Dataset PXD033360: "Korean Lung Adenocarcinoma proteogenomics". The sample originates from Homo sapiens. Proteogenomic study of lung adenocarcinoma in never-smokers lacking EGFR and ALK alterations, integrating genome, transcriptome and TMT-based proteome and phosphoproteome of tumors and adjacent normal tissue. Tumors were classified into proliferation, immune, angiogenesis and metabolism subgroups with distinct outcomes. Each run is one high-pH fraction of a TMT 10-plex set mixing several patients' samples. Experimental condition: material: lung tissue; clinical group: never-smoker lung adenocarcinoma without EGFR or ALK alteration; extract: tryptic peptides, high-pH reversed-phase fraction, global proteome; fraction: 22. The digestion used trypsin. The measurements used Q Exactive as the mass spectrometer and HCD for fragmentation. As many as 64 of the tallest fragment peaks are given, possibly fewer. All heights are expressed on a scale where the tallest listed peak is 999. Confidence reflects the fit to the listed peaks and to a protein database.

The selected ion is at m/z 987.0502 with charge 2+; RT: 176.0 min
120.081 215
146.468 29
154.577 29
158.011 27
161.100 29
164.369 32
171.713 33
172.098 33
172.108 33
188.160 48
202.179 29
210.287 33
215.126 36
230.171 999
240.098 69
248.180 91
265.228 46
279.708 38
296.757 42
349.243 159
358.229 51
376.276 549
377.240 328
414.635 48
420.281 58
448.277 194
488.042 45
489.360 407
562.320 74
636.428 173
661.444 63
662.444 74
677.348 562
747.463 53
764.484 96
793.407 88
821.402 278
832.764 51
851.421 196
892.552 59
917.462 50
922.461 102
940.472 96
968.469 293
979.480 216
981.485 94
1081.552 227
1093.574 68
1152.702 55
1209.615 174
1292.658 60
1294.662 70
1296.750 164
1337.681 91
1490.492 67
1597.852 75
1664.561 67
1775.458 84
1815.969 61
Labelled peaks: imm(F) at 120.081, intact tag at 230.171, a_1+ at 349.243, y_1+ at 376.276, b_1+ at 377.240, a_2+ at 420.281, b_2+ at 448.277, y_2+ at 489.360, b_3+ at 562.320, y_3+ at 636.428, b_4+ at 677.348, y_4-NH3+ at 747.463, y_4+ at 764.484, a_6+ at 793.407, b_6+ at 821.402, y_5+ at 892.552, a_7+ at 940.472, b_7+ at 968.469, b_8+ at 1081.552, y_7+ at 1152.702, b_9+ at 1209.615, y_9+ at 1296.750, b_10+ at 1337.681
Proposed peptide: [+229.1629]-FANDGSFLQQFLK[+229.1629]
P(correct): 0.99
Modified residues: a TMT 6/10/11-plex tag on the N-terminus and a TMT 6/10/11-plex tag on K13 | Elemental formula: C87[13C]8H143N19[15N]2O24 | Calculated mass: 1972.0824 Da | Mass error: +1.7 ppm | Share of listed intensity explained: 71% | Cleavages seen: 11 of 12 | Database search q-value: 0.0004